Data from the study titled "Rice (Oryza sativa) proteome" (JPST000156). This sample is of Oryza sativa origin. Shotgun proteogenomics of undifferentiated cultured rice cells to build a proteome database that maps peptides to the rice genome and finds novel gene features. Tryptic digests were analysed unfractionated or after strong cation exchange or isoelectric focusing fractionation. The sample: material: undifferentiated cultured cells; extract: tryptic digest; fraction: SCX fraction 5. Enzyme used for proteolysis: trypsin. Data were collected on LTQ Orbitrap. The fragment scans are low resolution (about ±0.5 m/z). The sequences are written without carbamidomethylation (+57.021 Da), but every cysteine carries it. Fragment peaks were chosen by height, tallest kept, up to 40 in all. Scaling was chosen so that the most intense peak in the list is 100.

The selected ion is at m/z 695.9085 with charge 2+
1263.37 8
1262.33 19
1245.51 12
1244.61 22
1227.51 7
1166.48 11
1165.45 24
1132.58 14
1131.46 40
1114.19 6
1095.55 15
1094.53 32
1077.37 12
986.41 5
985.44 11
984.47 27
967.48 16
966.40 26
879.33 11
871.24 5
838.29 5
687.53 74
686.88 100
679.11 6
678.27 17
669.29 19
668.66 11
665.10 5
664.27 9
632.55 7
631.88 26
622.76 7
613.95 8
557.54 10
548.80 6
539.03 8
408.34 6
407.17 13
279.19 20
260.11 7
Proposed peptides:
- KPAQSSGNTIFIK	almost certain
Modifications: none
Elemental formula: C62H103N17O19
Calculated monoisotopic mass: 1389.7616 Da
Explained intensity: 70%
Cleavages seen: 9 of 12
Precursor neutral mass: 1389.802 Da
Order not fixed by the main ion series: S6-T9
Annotation:
y2 260.11
y8 879.33
y9 966.40
y10 1094.53
y11 1165.45
y12 1262.33
y12^2 631.88
b9 871.24
b10 984.47
b11 1131.46
b12 1244.61
y10-NH3 1077.37
b3-H2O 279.19
b12-NH3 1227.51
y3 or b4-H2O 407.17
prec-H2O^2 686.88
y9+i 967.48
b10+i 985.44
y10+i 1095.55
b11+i 1132.58
y11+i 1166.48
b12+i 1245.51
y12+i 1263.37